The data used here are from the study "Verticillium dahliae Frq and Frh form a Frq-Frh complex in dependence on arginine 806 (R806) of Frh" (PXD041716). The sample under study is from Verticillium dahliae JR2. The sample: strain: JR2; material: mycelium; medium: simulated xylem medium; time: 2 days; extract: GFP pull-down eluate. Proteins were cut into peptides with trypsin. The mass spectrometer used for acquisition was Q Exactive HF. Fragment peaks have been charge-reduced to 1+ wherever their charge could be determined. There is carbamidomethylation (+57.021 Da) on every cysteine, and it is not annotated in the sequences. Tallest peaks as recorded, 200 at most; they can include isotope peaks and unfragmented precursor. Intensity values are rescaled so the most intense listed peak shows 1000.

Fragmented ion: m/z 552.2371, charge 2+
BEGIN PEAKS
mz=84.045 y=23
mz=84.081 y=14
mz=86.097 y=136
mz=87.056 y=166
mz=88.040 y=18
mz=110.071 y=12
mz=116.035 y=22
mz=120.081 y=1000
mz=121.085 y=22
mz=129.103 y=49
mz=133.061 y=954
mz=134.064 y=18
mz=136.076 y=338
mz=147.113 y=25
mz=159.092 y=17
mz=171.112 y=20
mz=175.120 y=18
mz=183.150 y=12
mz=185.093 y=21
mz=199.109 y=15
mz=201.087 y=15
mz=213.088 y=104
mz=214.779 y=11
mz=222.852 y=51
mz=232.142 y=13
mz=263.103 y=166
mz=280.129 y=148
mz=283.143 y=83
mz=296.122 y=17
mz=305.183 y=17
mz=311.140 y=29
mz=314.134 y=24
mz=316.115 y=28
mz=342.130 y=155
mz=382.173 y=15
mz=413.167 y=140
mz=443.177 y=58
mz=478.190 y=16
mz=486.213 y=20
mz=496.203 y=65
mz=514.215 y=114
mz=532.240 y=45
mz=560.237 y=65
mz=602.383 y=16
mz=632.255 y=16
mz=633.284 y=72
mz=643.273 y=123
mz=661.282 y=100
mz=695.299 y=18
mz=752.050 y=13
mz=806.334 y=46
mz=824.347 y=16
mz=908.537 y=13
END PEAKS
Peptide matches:
1. TPDEAFYFN: 99%
Modified residues: none
Elemental formula: C52H66N10O17
Share of listed intensity explained: 89%
Cleavages seen: 7 of 8
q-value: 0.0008
Species: Verticillium dahliae
Observed mass: 1102.460 Da
Identified fragments: [(120.08, "Imm-F"), (133.06, "y1"), (136.08, "Imm-Y"), (87.06, "Imm-N"), (263.10, "y2-NH3"), (342.13, "int(PDE)"), (280.13, "y2"), (413.17, "int(PDEA)"), (643.27, "b6-H2O"), (514.22, "b5"), (213.09, "int(PD)"), (661.28, "b6"), (283.14, "int(FY-CO)"), (633.28, "a6"), (560.24, "int(PDEAF)"), (496.20, "b5-H2O"), (443.18, "b4"), (806.33, "b7-H2O"), (311.14, "int(FY)"), (316.12, "int(DEA)"), (314.13, "b3"), (84.05, "Imm-E-H2O"), (121.09, "Imm-F isotope"), (116.04, "y1-NH3"), (185.09, "int(PD-CO)"), (171.11, "a2"), (134.06, "y1 isotope"), (88.04, "Imm-D"), (296.12, "b3-H2O"), (824.35, "b7"), (382.17, "int(AFY)"), (201.09, "int(EA)"), (199.11, "b2")]